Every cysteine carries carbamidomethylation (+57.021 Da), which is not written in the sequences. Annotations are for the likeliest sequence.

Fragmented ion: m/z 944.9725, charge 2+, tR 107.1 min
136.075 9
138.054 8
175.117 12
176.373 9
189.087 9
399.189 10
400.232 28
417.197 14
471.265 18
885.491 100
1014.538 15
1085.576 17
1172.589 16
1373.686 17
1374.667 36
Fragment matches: y1 at 175.117, b2 at 189.087, b4-18 at 399.189, y4 at 400.232, b4 at 417.197, y5 at 471.265, y9 at 885.491, y10 at 1014.538, y11 at 1085.576, y12 at 1172.589, y14 at 1373.686
Possible sequences:
  TSLDVSNSAEPGFLAPGAR - 0.99
PTMs: none | Elemental formula: C81H129N23O29 | Precursor error: -1.2 ppm | Explained intensity: 80%

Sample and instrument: Organisms in this study: Macaca mulatta and Rattus norvegicus. Recorded for this sample: material: dorsolateral prefrontal cortex; time: 19.5 years of age; age group: aged, low tau phosphorylation; extract: heat-stable fraction, total lysate (unenriched). Proteolysis: trypsin. Measured on Q Exactive.